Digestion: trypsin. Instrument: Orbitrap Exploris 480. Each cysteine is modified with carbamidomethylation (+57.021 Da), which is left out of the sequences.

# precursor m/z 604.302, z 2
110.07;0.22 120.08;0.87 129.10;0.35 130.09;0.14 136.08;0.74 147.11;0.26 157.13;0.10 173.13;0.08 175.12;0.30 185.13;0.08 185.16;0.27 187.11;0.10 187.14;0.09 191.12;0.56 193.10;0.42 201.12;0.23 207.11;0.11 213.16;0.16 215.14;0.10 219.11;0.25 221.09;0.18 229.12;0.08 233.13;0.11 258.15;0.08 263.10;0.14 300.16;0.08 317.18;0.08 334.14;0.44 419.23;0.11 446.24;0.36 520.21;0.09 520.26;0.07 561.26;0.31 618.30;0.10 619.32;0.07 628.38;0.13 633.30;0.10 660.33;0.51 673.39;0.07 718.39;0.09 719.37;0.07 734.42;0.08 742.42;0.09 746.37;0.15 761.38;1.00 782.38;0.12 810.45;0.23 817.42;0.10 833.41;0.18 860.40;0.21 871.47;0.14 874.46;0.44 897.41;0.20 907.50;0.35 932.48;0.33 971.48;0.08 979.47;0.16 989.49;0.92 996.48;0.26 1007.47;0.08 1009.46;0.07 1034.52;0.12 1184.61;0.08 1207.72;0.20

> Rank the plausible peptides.
AFDLTVDAAER
Reliability: almost certain, 99%

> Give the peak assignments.
* 761.38 = y7
* 989.49 = y9
* 120.08 = imm F
* 191.12 = a2
* 660.33 = y6
* 874.46 = y8
* 334.14 = b3
* 446.24 = y4
* 561.26 = y5
* 175.12 = y1
* 219.11 = b2
* 201.12 = int. TV
* 263.10 = int. FD
* 215.14 = int. LT
* 187.14 = int. LT-CO
* 173.13 = int. TV-CO
* 229.12 = int. DL
* 971.48 = y9-H2O

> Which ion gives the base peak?
m/z 761.38: y7, the last 7 residues (TVDAAER), charge 1+.